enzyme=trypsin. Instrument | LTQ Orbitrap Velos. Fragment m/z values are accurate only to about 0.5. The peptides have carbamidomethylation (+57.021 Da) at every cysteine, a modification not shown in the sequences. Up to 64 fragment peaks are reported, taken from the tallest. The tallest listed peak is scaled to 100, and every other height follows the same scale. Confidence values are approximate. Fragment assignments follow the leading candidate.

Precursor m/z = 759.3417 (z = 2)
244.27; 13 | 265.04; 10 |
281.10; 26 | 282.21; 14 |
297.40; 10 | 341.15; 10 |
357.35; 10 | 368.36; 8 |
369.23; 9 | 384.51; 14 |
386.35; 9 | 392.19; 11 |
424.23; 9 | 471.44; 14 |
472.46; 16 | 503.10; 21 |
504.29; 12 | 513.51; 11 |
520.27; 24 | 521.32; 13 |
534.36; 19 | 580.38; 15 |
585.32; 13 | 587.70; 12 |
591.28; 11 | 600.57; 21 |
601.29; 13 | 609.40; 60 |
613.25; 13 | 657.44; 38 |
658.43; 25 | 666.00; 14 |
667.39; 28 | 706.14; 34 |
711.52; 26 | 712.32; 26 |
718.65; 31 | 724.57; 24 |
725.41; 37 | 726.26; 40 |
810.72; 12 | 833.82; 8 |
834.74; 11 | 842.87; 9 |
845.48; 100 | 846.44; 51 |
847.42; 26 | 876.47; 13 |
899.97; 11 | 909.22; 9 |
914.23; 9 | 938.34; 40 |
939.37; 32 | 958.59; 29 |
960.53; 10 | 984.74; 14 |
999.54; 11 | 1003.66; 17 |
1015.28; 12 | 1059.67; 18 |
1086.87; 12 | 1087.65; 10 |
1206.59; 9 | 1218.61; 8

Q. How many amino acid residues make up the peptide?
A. Number of residues: 14.

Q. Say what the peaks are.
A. 341.15 = b4-NH3; 392.19 = y3; 520.27 = y4; 609.40 = y11++; 657.44 = y5; 845.48 = y7; 846.44 = y7 M+1; 958.59 = y8; 1059.67 = y9

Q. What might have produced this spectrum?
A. NADGTTLSTHQGCR [almost certain, 99%]

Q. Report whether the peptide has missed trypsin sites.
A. There are none.

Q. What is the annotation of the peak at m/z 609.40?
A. The peak at m/z 609.40 is assigned to y11++, which represents the last 11 residues (GTTLSTHQGCR), charge 2+.